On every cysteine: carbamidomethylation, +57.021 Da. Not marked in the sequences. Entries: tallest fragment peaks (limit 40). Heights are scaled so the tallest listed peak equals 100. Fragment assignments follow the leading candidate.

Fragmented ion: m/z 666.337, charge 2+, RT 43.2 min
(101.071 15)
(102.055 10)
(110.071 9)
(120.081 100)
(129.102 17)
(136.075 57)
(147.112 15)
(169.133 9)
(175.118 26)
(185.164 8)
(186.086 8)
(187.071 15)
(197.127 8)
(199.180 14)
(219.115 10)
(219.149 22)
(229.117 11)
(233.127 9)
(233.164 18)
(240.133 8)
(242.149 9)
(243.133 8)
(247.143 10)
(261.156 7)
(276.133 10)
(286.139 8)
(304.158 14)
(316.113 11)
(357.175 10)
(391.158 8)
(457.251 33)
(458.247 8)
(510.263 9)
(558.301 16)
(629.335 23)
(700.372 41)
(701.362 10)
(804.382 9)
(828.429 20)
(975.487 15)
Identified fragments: 175.118 y1; 457.251 y4; 558.301 y5; 629.335 y6; 700.372 y7; 828.429 y8; 242.149 b3; 357.175 b4; 101.071 a2; 186.086 internal QG; 229.117 internal LD; 276.133 internal FQ; 391.158 internal DFQ; 120.081 Imm-F
What it could be: {"GALDFQAATPQGR": 0.99}
PTMs: none; Elemental formula: C57H90N18O19; Explained intensity: 49%; Bonds covered: 8 of 12; Taxon: Phaeocystis antarctica; Measured neutral mass: 1330.659 Da

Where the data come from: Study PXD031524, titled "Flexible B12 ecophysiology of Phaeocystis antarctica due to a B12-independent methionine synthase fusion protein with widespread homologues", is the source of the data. The biological material was derived from Phaeocystis antarctica. Peptides were generated by digestion with trypsin. Spectrometer: Q Exactive.